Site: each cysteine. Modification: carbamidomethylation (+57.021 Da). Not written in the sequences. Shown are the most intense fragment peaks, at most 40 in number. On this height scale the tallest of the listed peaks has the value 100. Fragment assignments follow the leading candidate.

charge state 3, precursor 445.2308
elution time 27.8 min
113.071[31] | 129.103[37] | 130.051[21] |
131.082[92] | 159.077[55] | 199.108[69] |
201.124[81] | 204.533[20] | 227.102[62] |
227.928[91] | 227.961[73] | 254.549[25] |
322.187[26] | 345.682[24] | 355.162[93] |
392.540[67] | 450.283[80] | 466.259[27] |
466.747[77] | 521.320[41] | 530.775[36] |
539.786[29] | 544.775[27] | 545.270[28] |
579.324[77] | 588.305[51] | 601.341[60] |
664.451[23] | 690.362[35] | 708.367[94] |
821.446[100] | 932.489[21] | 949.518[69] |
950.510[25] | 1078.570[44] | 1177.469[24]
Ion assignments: y1-H2O+ = 129.103 | a2+ = 131.082 | b2+ = 159.077 | int(PE-CO) = 199.108 | int(PE) = 227.102 | y5-H2O++ = 345.682 | int(PEQ) = 355.162 | y9+++ = 392.540 | y3+ = 450.283 | y7-H2O++ = 466.259 | y7-NH3++ = 466.747 | y8-H2O++ = 530.775 | y8++ = 539.786 | y4+ = 579.324 | y9++ = 588.305 | y5-H2O+ = 690.362 | y5+ = 708.367 | y6+ = 821.446 | y7-NH3+ = 932.489 | y7+ = 949.518 | y8+ = 1078.570
What it could be:
#1 ASPEQLEEFRK, 99%
Modified residues: none; Formula: C58H92N16O20; Theoretical neutral mass: 1332.6674 Da; Explained intensity: 68%; Bonds covered: 7 of 10; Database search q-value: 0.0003; Protein's organism: Heterocephalus glaber; Order not shown by the fragments: A1-S2, F9-K11

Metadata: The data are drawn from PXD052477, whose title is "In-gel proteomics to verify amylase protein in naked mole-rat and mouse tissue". Organisms in this study: Mus musculus and Heterocephalus glaber. Sample conditions: extract: in-gel tryptic digest. Digestion enzyme: trypsin. Spectra were acquired by HCD fragmentation; the instrument was Orbitrap Exploris 480.